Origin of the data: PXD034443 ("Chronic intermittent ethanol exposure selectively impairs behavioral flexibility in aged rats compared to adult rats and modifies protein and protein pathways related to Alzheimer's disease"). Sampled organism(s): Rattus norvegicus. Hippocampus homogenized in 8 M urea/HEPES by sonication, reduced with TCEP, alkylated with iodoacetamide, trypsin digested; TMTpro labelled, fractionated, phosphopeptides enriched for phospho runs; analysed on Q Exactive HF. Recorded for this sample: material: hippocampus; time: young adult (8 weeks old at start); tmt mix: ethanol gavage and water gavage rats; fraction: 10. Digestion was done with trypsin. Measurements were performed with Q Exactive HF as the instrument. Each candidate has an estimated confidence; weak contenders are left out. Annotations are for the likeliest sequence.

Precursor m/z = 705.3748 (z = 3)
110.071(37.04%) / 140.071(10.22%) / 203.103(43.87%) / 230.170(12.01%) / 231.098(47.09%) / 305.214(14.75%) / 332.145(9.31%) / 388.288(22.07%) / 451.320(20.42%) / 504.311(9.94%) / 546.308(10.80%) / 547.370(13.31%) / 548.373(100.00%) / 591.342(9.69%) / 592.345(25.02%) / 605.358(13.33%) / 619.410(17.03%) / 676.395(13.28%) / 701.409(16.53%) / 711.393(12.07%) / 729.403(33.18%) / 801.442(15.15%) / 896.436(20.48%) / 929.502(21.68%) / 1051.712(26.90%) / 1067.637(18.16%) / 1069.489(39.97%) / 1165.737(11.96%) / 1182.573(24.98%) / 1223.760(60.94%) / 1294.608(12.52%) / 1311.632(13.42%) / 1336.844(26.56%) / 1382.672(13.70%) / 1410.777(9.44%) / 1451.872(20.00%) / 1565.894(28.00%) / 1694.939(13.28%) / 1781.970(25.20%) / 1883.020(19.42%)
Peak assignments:
mz,ion
451.320,y1 +K[+304.2071]
548.373,y2 +P
619.410,y3 +A
1051.712,y4 +K[+304.2071]
1223.760,y6 +GD
1336.844,y7 +L
1451.872,y8 +D
231.098,b2 +TE
332.145,b3 +T
203.103,a2
605.358,internal-GDK[+304.2071]
676.395,internal-GDK[+304.2071]A
305.214,intact tag
Proposed sequence: TETSEDDLGDK[+304.2071]APK[+304.2071]
Conf.: almost certain
Modified residues: a TMTpro tag on K11 and a TMTpro tag on K14; Cleavages seen: 9 of 13; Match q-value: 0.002; Observed mass: 2113.103 Da; Stretches of unproven order: T1-E2, S4-D6, G9-D10